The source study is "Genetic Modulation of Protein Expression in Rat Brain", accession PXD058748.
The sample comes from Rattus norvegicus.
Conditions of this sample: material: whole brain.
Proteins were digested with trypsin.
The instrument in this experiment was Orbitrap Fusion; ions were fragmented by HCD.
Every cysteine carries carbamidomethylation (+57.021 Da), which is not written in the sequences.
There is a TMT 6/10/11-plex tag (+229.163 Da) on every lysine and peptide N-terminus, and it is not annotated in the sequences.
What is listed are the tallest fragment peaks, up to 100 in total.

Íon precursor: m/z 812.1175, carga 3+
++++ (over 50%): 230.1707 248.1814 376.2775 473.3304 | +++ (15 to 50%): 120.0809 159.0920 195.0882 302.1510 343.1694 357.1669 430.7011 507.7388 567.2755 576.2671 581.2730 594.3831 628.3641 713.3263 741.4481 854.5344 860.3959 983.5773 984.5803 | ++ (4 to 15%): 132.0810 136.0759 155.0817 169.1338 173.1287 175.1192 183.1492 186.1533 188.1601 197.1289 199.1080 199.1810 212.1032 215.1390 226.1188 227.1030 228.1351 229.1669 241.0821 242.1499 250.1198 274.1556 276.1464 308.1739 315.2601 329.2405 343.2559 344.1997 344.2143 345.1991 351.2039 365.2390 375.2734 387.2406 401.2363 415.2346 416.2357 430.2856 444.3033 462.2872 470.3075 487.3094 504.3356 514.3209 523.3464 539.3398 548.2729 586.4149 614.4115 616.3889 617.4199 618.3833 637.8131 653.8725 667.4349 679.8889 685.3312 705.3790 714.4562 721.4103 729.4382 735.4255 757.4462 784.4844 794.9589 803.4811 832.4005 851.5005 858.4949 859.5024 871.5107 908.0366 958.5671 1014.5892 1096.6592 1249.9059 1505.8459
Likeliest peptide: DACHFPGFLVLQSFLPK 99%
Mods: only the fixed ones
Molecular formula: C110[13C]8H178N24[15N]2O27S
Precursor error: +0.9 ppm
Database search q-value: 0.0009
Peak annotations: {"120.08": "imm. F", "230.17": "tag ion", "302.15": "int(FPG)", "345.20": "b1", "357.17": "b4 2+", "376.28": "y1", "415.23": "int(PGFL)", "416.24": "b2", "430.70": "b5 2+", "473.33": "y2", "507.74": "b7 2+", "548.27": "a3", "576.27": "b3", "581.27": "b8 2+", "586.41": "y3", "637.81": "b9 2+", "685.33": "a4", "713.33": "b4", "832.40": "a5", "860.40": "b5"}